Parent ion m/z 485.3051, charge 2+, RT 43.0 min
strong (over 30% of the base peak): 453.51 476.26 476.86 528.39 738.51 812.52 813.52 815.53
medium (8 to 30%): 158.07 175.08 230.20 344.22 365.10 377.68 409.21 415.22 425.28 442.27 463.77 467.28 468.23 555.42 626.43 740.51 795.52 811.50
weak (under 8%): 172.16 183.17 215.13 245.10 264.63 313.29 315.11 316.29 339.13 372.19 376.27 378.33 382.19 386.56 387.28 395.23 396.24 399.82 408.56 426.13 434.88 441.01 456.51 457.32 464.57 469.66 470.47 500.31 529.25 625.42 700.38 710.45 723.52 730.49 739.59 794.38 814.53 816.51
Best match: (tmt)-NALPIGR - 99%
Molecular formula: C40[13C]4H77N12[15N]O11
Calculated mass: 968.5970 Da
Error: -1.4 ppm
Intensity explained: 43%
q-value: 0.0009
Measured neutral mass: 968.596 Da
Residues whose order the peaks leave open: none
Interpreted peaks: 528.39 -> b3; 476.26 -> prec-H2O²⁺; 738.51 -> b5; 442.27 -> y4; 415.22 -> b2; 795.52 -> b6; 626.43 -> y6; 425.28 -> y4-NH3; 555.42 -> y5; 175.08 -> y1; 344.22 -> b1; 158.07 -> y1-NH3; 387.28 -> a2; 215.13 -> y2-NH3; 500.31 -> a3; 529.25 -> b3+i; 316.29 -> a1; 426.13 -> y4-NH3+i; 625.42 -> b4; 739.59 -> b5+i

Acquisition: The biological source of the sample is Homo sapiens. Conditions of this sample: fraction: 2. Digestion of the proteins employed trypsin. Mass spectrometer: Orbitrap Fusion Lumos. Fragmentation method: CID. Fragment tolerance: 0.5 m/z.